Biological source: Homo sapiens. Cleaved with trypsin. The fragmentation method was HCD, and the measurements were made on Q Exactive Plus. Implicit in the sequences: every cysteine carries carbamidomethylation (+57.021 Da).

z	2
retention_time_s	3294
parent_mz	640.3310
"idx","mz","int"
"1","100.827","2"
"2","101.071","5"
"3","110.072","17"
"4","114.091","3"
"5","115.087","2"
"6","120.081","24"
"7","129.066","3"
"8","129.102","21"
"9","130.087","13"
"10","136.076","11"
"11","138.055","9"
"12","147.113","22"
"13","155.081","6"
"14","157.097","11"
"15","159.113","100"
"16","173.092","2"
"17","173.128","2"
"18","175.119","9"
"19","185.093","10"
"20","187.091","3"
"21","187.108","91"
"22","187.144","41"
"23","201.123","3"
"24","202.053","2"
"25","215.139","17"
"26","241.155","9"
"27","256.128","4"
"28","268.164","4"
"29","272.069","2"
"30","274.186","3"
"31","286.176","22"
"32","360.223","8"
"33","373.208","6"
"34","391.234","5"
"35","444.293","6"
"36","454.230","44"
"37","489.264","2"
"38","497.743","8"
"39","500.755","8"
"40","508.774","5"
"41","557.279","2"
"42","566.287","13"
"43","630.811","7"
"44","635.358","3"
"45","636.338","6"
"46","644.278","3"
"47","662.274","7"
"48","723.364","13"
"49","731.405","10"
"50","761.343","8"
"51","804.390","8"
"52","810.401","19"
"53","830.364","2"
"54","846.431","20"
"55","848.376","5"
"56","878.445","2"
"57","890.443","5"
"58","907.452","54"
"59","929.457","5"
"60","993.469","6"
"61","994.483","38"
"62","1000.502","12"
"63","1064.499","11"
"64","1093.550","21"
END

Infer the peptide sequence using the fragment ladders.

With m/z 640.3310 and charge 2+, the precursor has a neutral mass of 1278.647 Da.

Reading the y ions from the C-terminus, with water plus a proton (19.018) as the start:
y1 147.113: +128.095 = K
y3 360.223: +213.110 = a gap (could be G + R, or N + V, in either order)
y4 489.264: +129.041 = E
y5 636.338: +147.074 = F
y6 723.364: +87.026 = S
y7 810.401: +87.037 = S
y8 907.452: +97.051 = P
y9 994.483: +87.031 = S
y10 1093.550: +99.067 = V
Difference between MH+ and the last y ion: 186.10 = a gap (could be S + V, in either order)

b series (read from the N-terminus; start 1.007, a proton):
b2 187.108: +186.101 = a gap (could be S + V, in either order)
b3 286.176: +99.068 = V
b4 373.208: +87.032 = S

That gives <gap 186.101>VSPSSFE<gap 213.110>K; these steps do not settle the rest.

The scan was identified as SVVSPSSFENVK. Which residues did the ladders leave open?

SV weighs 186.100, for the gap of 186.101.
NV weighs 213.111, for the gap of 213.110.
Its calculated mass is 1278.646 Da, and the precursor gives 1278.647.

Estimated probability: 99%
Labelled peaks: Imm-F at 120.081 | y_1-H2O at 129.102 | y_1-NH3 at 130.087 | y_1 at 147.113 | int SP-CO at 157.097 | a_2 at 159.113 | int SP at 185.093 | b_2 at 187.108 | b_3-H2O at 268.164 | b_3 at 286.176 | y_3 at 360.223 | b_4 at 373.208 | y_8++ at 454.230 | y_4 at 489.264 | y_9++ at 497.743 | y_5 at 636.338 | int PSSFEN at 662.274 | y_6 at 723.364 | y_7 at 810.401 | y_8 at 907.452 | y_9 at 994.483 | y_10 at 1093.550